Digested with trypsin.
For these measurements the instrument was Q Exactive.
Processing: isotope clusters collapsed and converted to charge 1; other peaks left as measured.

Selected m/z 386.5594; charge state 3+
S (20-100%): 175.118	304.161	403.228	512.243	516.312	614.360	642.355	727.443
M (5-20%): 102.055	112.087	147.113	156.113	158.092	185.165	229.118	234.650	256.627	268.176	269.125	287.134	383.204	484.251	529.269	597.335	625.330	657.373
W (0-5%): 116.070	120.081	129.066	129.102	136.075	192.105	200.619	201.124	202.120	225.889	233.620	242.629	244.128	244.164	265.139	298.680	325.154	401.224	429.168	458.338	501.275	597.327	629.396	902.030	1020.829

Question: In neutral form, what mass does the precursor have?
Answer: The m/z less the proton mass (1.00728), all multiplied by 3, is 1156.656 Da.

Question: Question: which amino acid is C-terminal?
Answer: R, that is, arginine.

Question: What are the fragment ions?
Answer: Imm-E (102.055), Imm-R-NH3 (112.087), y1-NH3 (158.092), y1 (175.118), internal LD-CO (201.124), y3 2+ (202.120), internal LD (229.118), b2-NH3 (268.176), y2-NH3 (287.134), y2 (304.161), y3 (403.228), y4 (516.312), a5 (614.360), b5-NH3 (625.330), b5 (642.355)

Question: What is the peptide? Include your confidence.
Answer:
1) KRLDELVER (0.95)

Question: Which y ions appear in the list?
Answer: y1, y2, y3 and y4.